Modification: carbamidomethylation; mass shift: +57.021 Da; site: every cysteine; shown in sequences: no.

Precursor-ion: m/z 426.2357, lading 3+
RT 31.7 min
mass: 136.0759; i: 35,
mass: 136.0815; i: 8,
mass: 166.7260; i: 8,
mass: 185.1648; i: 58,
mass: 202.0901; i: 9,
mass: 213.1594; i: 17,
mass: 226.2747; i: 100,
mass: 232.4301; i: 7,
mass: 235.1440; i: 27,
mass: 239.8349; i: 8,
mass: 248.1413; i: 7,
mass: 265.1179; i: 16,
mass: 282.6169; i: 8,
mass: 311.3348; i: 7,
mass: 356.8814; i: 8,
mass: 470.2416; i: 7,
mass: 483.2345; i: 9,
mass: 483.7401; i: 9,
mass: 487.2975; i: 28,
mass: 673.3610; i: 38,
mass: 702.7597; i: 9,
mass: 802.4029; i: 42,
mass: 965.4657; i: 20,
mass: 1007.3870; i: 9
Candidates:
1. VIVYEGEPSKR (99%)
Modifications: none
Molecular formula: C57H93N15O18
Error: +2.3 ppm
Explained intensity: 57%
Backbone bonds with an ion: 5 of 10
From protein: Uncharacterized protein (CHLRE_09g409350v5, A0A2K3DFI2)
Position in protein: 550-560
Taxon: Chlamydomonas reinhardtii
Neutral mass: 1275.685 Da
Fragment ions: y4 = 487.2975, y6 = 673.3610, y7 = 802.4029, y8 = 965.4657, y8²⁺ = 483.2345, b2 = 213.1594, y4-H2O²⁺ = 235.1440, a2 = 185.1648, immonium Y = 136.0759, y8²⁺ iso1 = 483.7401

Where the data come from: Organisms in this study: Synechocystis sp. PCC 6803 and Chlamydomonas reinhardtii. Recorded for this sample: extract: co-immunoprecipitation eluate, in-gel trypsin digest. The sample was digested using trypsin. Fragmentation was carried out by HCD.